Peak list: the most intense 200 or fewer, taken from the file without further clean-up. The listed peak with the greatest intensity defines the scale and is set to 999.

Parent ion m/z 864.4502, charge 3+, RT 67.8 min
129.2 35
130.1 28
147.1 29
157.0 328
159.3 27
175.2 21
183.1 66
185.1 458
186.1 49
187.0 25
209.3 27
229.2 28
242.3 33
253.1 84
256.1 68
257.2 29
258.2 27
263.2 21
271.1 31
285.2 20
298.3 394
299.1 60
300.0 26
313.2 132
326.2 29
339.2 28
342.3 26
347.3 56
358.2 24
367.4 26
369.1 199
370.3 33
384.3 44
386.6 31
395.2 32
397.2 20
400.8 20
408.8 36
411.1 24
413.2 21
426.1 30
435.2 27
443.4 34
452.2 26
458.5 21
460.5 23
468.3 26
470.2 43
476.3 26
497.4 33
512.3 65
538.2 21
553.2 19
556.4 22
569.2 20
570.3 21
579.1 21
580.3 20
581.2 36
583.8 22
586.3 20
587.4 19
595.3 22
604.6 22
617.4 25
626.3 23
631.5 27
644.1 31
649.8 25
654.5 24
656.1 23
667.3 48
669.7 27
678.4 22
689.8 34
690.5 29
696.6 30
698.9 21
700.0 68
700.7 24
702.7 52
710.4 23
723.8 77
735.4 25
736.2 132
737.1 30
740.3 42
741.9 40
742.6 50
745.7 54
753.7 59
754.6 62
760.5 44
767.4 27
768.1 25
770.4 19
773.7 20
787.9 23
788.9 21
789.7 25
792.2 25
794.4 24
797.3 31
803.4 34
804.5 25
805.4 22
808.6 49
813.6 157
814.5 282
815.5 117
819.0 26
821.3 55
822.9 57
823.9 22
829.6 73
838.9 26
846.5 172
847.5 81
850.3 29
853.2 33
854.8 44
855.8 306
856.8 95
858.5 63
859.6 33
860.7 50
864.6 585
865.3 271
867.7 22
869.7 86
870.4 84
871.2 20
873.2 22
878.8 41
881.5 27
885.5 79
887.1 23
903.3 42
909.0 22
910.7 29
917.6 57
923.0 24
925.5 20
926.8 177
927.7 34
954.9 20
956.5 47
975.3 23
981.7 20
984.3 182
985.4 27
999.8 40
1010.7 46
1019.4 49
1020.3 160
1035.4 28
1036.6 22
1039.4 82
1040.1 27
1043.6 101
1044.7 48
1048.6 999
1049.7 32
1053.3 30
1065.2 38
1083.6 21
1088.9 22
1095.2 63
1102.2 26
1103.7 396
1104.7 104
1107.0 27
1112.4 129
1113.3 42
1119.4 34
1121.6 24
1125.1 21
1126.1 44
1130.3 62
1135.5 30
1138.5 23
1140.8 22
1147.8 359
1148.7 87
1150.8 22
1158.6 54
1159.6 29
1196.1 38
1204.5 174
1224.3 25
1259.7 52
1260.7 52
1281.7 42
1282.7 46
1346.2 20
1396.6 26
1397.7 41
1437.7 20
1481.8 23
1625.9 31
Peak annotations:
- 147.1: y1+
- 347.3: y3+
- 476.3: y4+
- 814.5: y7+
- 885.5: y8+
- 956.5: y9+
- 1043.6: y10+
- 1259.7: y12+
- 1396.6: y13+
- 1625.9: y15+
- 813.6: y15++
- 869.7: y16++
- 926.8: y17++
- 984.3: y18++
- 1112.4: y21++
- 1147.8: y22++
- 1204.5: y23++
- 185.1: b2+
- 298.3: b3+
- 369.1: b4+
- 497.4: b5+
- 313.2: b7++
- 157.0: a2+
- 370.3: b4+ M+1
- 815.5: y7+ M+1
- 1044.7: y10+ M+1
Suggested sequence: ALLAQGADILTQHTDSAAPLQEAEK 0.99
Calculated mass: 2590.3239 Da
Error: +1.9 ppm
Bond coverage: 17 of 24
Order not shown by the fragments: A1-L2, G6-A7, T11-Q12, T14-D15, P19-Q21, A23-E24

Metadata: The sample was taken from Methylorubrum extorquens PA1. Recorded for this sample: strain: PA1; material: bacterial cells; setting: in planta (Arabidopsis thaliana phyllosphere). Protein cleavage by trypsin. Acquired on Orbitrap Fusion with HCD. Fragments were measured at unit resolution, so match them within 0.5 m/z.